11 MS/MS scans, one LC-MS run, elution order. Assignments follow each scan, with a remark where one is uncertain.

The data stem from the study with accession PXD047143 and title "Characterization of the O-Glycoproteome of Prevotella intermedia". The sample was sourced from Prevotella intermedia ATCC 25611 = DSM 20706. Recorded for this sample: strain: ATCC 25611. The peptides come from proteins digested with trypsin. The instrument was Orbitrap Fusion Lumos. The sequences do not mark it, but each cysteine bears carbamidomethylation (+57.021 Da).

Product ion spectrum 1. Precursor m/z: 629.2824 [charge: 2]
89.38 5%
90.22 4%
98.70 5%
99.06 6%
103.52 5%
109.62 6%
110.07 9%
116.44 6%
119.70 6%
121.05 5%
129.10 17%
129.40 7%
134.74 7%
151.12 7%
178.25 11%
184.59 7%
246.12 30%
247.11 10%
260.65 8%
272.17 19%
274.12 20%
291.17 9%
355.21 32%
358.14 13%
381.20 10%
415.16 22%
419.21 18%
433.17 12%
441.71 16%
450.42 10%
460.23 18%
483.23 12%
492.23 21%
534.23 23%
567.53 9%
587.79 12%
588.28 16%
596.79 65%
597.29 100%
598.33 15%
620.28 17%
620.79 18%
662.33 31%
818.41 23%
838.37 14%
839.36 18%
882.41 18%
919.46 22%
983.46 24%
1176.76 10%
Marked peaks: 272.17: y2 +PR, 419.21: y3 +M[+15.9949], 534.23: y4 +D, 662.33: y5 +K, 882.41: y7 +GY, 441.71: y7(2+), 983.46: y8 +T, 492.23: y8(2+), 433.17: b4, 839.36: b7 +YKD, 355.21: y3-CH4SO, 598.33: y5-CH4SO, 818.41: y7-CH4SO, 919.46: y8-CH4SO, 460.23: y8-CH4SO(2+), 483.23: y8-H2O(2+), 358.14: b3-H2O, 415.16: b4-H2O, 247.11: a2, 597.29: parent-CH4SO(2+), 620.28: parent-H2O(2+), 620.79: parent-H2O(2+) M+1
Call: [-17.0265]-QYTGYKDM[+15.9949]PR (confident)
Calculated monoisotopic mass: 1256.5496 Da
Precursor mass error: +0.5 ppm
Explained intensity: 61%
Precursor neutral mass: 1256.550 Da

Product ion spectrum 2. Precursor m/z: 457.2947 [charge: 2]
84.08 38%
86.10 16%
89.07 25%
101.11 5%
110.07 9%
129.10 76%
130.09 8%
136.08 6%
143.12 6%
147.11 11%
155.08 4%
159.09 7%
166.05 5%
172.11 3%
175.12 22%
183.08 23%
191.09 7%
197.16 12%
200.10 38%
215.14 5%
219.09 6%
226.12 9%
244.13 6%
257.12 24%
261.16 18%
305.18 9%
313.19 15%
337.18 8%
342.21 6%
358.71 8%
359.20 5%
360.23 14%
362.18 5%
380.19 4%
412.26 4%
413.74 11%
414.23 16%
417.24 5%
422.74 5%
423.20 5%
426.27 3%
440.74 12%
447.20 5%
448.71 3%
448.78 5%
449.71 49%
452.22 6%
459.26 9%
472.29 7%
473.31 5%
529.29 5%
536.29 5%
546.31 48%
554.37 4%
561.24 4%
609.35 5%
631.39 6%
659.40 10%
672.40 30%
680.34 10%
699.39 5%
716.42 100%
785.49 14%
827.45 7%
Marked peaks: 147.11: y1 +K, 261.16: y2 +N, 473.31: y4 +LV, 672.40: y6 +AQ, 785.49: y7 +I, 554.37: b5, 129.10: y1-H2O, 130.09: y1-NH3, 244.13: y2-NH3, 342.21: y3-H2O, 101.11: a1, 448.78: parent-NH3(2+), 84.08: K-NH3 immonium, 86.10: L/I immonium
Call: KIAQLVNK (fairly confident)
Calculated monoisotopic mass: 912.5757 Da
Precursor mass error: -0.9 ppm
Explained intensity: 28%
Precursor neutral mass: 912.575 Da
Probably co-isolated: AQGIWGKR (2+), giving 175.12: y1, 200.10: b2, 257.12: b3, 360.23: y3, 546.31: y4, 659.40: y5, 716.42: y6

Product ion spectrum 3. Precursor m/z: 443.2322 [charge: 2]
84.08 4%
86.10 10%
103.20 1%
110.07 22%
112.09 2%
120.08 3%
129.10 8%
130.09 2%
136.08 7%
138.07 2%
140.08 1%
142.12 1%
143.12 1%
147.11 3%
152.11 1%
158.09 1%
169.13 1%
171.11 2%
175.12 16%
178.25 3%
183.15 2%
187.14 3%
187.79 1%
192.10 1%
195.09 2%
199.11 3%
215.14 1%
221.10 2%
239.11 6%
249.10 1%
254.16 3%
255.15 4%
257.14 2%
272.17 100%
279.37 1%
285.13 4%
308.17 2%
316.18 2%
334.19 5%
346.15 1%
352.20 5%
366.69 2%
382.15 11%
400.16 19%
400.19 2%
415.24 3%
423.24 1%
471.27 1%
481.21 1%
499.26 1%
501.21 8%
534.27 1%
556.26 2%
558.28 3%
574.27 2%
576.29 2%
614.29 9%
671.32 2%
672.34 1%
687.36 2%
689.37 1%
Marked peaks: 175.12: y1 +R, 272.17: y2 +P, 534.27: y4 +FD, 671.32: y5 +H, 215.14: b2 +LT, 352.20: b3 +H, 499.26: b4 +F, 614.29: b5 +D, 158.09: y1-NH3, 254.16: y2-H2O, 255.15: y2-NH3, 334.19: b3-H2O, 187.14: a2, 471.27: a4, 221.10: internal TH-H2O, 239.11: internal TH, 257.14: internal HF-CO, 285.13: internal HF, 400.16: internal HFD, 501.21: internal THFD, 86.10: L/I immonium, 110.07: H immonium, 112.09: R-NH3 immonium, 120.08: F immonium
Call: LTHFDPR (confident)
Calculated monoisotopic mass: 884.4505 Da
Precursor mass error: -0.7 ppm
Explained intensity: 73%
Precursor neutral mass: 884.450 Da

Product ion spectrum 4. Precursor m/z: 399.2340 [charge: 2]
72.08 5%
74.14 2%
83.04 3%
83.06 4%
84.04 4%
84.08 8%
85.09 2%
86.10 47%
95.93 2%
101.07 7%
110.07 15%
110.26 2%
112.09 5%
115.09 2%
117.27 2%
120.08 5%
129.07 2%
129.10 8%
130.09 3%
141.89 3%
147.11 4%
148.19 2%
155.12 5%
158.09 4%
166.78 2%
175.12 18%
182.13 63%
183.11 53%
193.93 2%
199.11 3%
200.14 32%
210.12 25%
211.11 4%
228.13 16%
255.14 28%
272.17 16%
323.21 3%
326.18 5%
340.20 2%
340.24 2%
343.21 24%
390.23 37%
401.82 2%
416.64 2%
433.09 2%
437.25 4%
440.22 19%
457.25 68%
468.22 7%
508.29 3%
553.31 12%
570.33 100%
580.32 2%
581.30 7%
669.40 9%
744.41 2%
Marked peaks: 175.12: y1 +R, 272.17: y2 +P, 343.21: y3 +A, 457.25: y4 +N, 570.33: y5 +L, 669.40: y6 +V, 228.13: b2 +QV, 158.09: y1-NH3, 255.14: y2-NH3, 326.18: y3-NH3, 440.22: y4-NH3, 553.31: y5-NH3, 210.12: b2-H2O, 211.11: b2-NH3, 323.21: b3-H2O, 437.25: b4-H2O, 508.29: b5-H2O, 101.07: a1, 200.14: a2, 390.23: parent-H2O(2+), 72.08: V immonium, 84.04: Q-NH3 immonium, 86.10: L/I immonium, 112.09: R-NH3 immonium
Call: QVLNAPR (confident)
Calculated monoisotopic mass: 796.4555 Da
Precursor mass error: -2.6 ppm
Explained intensity: 68%
Precursor neutral mass: 796.453 Da

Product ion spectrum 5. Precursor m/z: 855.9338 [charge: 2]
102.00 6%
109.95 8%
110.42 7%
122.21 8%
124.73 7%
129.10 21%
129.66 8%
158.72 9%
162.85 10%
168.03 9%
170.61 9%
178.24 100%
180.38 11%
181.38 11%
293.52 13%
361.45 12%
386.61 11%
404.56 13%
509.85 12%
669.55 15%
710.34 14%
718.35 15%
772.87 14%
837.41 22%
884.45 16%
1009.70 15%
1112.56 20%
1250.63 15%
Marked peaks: 884.45: y8, 1112.56: y10 +EV, 718.35: y12(2+) +WH, 129.10: y1-H2O, 710.34: b5-H2O
Call: KFWHEVHIEETAGK (tentative)
Precursor neutral mass: 1709.853 Da

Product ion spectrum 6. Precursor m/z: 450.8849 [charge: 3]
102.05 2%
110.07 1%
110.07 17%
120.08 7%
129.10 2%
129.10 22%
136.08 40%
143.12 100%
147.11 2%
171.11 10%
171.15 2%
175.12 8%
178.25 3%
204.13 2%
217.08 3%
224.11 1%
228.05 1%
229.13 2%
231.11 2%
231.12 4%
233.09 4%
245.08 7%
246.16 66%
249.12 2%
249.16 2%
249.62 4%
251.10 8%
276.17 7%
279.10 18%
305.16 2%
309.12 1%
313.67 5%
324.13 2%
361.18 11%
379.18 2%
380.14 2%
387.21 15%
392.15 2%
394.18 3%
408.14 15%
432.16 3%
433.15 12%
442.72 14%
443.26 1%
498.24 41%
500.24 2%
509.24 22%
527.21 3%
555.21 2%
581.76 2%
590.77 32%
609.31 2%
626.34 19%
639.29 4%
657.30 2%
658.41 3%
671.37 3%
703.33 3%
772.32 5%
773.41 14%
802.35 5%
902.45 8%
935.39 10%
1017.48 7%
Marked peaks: 175.12: y1 +R, 246.16: y2 +A, 361.18: y3 +D, 498.24: y4 +H, 249.62: y4(2+), 626.34: y5 +K, 313.67: y5(2+), 773.41: y6 +F, 387.21: y6(2+), 902.45: y7 +E, 1017.48: y8 +D, 509.24: y8(2+), 590.77: y9(2+) +Y, 394.18: y9(3+), 171.11: b2 +GI, 229.13: y2-NH3, 609.31: y5-NH3, 305.16: y5-NH3(2+), 442.72: y7-H2O(2+), 500.24: y8-H2O(2+), 581.76: y9-H2O(2+), 143.12: a2, 217.08: internal DE-CO, 245.08: internal DE, 251.10: internal YD-CO, 276.17: internal FK, 279.10: internal YD, 324.13: internal HDA, 392.15: internal DEF, 408.14: internal YDE, 555.21: internal YDEF, 102.05: E immonium, 110.07: H immonium, 120.08: F immonium, 136.08: Y immonium
Call: GIYDEFKHDAR (confident)
Calculated monoisotopic mass: 1349.6364 Da
Precursor mass error: -2.6 ppm
Explained intensity: 83%
Precursor neutral mass: 1349.633 Da

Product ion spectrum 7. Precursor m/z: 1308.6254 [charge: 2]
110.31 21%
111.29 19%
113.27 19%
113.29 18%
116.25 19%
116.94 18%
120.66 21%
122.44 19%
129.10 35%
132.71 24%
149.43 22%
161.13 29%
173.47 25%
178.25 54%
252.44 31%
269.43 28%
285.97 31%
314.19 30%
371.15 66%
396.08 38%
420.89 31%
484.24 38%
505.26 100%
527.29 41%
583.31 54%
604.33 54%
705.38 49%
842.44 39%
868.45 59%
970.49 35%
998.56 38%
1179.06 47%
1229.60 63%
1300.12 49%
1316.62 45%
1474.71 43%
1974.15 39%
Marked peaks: 505.26: y4, 604.33: y5 +V, 705.38: y6 +T, 868.45: y7 +Y, 1229.60: y10 +PYT, 1316.62: y11 +S, 1474.71: y13 +GT, 1179.06: y22(2+), 842.44: b8, 129.10: y1-H2O, 1300.12: parent-NH3(2+), 371.15: internal PSGE, 484.24: internal PSGEI, 583.31: internal PSGEIV
Call: KMPSGEIVDNAGTSPYTYTVTQEK (fairly confident)
Calculated monoisotopic mass: 2615.2425 Da
Precursor mass error: -2.4 ppm
Explained intensity: 53%
Precursor neutral mass: 2615.236 Da

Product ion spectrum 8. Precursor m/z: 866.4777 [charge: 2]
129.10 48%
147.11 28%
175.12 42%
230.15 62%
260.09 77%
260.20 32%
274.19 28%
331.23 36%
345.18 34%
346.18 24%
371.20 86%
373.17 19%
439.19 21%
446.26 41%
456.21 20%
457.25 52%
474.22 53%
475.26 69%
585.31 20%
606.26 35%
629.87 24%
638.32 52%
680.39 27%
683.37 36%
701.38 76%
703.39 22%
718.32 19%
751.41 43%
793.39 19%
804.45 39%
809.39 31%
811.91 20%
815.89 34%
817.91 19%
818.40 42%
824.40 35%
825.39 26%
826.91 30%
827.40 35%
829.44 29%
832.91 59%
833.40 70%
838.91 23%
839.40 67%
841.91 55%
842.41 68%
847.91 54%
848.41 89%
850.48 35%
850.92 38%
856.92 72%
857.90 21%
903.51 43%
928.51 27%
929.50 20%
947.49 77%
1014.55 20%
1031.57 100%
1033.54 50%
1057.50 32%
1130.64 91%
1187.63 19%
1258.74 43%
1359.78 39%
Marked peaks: 147.11: y1 +K, 260.20: y2 +L, 331.23: y3 +A, 446.26: y4 +D, 703.39: y7 +SAV, 804.45: y8 +T, 903.51: y9 +V, 1031.57: y10 +Q, 1130.64: y11 +V, 1258.74: y12 +K, 629.87: y12(2+), 1359.78: y13 +T, 680.39: y13(2+), 260.09: b3 +SGD, 373.17: b4 +I, 474.22: b5 +T, 701.38: b7 +KV, 829.44: b8 +Q, 928.51: b9 +V, 1187.63: b12 +TSA, 129.10: y1-H2O, 1014.55: y10-NH3, 456.21: b5-H2O, 683.37: b7-H2O, 585.31: b12-H2O(2+), 345.18: a4
Call: SGDITKVQVTSAVDALK (confident)
Calculated monoisotopic mass: 1730.9414 Da
Precursor mass error: -0.3 ppm
Explained intensity: 39%
Precursor neutral mass: 1730.941 Da

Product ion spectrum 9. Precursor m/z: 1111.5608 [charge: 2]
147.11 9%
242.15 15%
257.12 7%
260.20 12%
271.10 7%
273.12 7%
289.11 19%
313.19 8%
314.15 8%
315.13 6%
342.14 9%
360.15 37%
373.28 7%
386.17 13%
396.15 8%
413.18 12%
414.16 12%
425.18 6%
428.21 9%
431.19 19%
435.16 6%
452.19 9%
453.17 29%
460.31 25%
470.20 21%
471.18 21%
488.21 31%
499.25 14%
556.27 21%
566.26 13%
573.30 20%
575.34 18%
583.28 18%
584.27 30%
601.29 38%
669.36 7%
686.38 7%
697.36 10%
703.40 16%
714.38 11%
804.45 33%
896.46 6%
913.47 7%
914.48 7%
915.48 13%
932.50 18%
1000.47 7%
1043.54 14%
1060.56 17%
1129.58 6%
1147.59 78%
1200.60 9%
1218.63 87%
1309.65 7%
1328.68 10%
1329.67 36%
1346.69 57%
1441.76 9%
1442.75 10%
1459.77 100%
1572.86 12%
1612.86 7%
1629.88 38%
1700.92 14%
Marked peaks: 147.11: y1 +K, 1309.65: y11, 289.11: b3 +SSN, 360.15: b4 +A, 431.19: b5 +A, 488.21: b6 +G, 601.29: b7 +I, 714.38: b8 +L, 913.47: b10 +QA, 271.10: b3-H2O, 342.14: b4-H2O, 413.18: b5-H2O, 414.16: b5-NH3, 470.20: b6-H2O, 471.18: b6-NH3, 583.28: b7-H2O, 584.27: b7-NH3, 697.36: b8-NH3, 573.30: a7, 686.38: a8, 242.15: internal AGI, 257.12: internal NAA, 273.12: internal SNA, 313.19: internal LQA, 314.15: internal NAAG, 914.48: b10 M+1
Call: SSNAAGILQASQQTQDSLM[+15.9949]KK (fairly confident)
Calculated monoisotopic mass: 2221.1009 Da
Precursor mass error: +2.8 ppm
Explained intensity: 33%
Precursor neutral mass: 2221.107 Da

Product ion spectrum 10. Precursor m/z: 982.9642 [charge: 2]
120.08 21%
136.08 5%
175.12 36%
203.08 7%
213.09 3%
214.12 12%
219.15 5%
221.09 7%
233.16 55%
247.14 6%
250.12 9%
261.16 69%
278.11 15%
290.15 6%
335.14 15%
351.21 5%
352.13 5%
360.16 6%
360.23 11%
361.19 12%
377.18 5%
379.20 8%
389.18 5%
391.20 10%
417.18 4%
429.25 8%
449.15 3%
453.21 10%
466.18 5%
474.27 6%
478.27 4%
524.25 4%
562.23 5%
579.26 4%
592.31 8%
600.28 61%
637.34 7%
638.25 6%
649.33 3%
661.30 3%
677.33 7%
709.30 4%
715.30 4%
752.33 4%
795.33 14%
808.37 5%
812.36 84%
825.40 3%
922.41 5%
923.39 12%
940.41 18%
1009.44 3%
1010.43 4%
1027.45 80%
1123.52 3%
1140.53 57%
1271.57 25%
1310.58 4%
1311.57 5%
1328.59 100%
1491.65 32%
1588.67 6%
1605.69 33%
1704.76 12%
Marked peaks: 175.12: y1 +R, 290.15: y2 +D, 453.21: y3 +Y, 600.28: y4 +F, 715.30: y5 +D, 812.36: y6 +P, 940.41: y7 +Q, 1027.45: y8 +S, 1140.53: y9 +L, 1271.57: y10 +M, 1328.59: y11 +G, 1491.65: y12 +Y, 1605.69: y13 +N, 1704.76: y14 +V, 261.16: b2 +LF, 360.23: b3 +V, 474.27: b4 +N, 637.34: b5 +Y, 825.40: b7 +GM, 795.33: y6-NH3, 922.41: y7-H2O, 923.39: y7-NH3, 1009.44: y8-H2O, 1010.43: y8-NH3, 1310.58: y11-H2O, 1311.57: y11-NH3, 1588.67: y13-NH3, 677.33: b6-NH3, 808.37: b7-NH3, 233.16: a2, 213.09: internal PD, 214.12: internal VN, 219.15: internal FV-CO, 221.09: internal YG, 247.14: internal FV, 250.12: internal NY-CO, 278.11: internal NY, 335.14: internal NYG, 352.13: internal YGM, 360.16: internal PDF, 361.19: internal FVN, 377.18: internal VNY, 389.18: internal GMLS, 466.18: internal NYGM, 524.25: internal FVNY, 638.25: internal PDFYD, 120.08: F immonium, 136.08: Y immonium
Call: LFVNYGMLSQPDFYDR (confident)
Calculated monoisotopic mass: 1963.9138 Da
Precursor mass error: +0.0 ppm
Explained intensity: 91%
Precursor neutral mass: 1963.914 Da

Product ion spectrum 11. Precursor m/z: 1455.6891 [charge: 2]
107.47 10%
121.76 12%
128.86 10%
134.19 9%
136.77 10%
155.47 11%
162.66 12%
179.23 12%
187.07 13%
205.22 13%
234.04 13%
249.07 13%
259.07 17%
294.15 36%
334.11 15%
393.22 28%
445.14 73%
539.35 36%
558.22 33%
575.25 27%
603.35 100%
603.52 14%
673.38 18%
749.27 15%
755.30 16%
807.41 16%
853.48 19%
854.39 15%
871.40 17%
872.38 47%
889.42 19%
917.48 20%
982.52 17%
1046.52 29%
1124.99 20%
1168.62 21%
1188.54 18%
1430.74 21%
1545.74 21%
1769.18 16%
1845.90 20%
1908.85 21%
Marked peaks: 294.15: y2 +M[+15.9949]K, 393.22: y3 +V, 603.35: y5 +PI, 917.48: y8 +GQE, 1046.52: y9 +E, 575.25: b5, 889.42: b8 +SQV, 539.35: y5-CH4SO, 853.48: y8-CH4SO, 982.52: y9-CH4SO, 1168.62: y11-CH4SO, 1545.74: y14-CH4SO, 259.07: b2-NH3, 445.14: b4-NH3, 558.22: b5-NH3, 871.40: b8-H2O, 872.38: b8-NH3, 187.07: internal GE, 334.11: internal M[+15.9949]GE
Call: QM[+15.9949]GELSQVLADIDDFSVEGQEPIVM[+15.9949]K (fairly confident)
Calculated monoisotopic mass: 2909.3674 Da
Precursor mass error: -1.3 ppm
Explained intensity: 64%
Precursor neutral mass: 2909.364 Da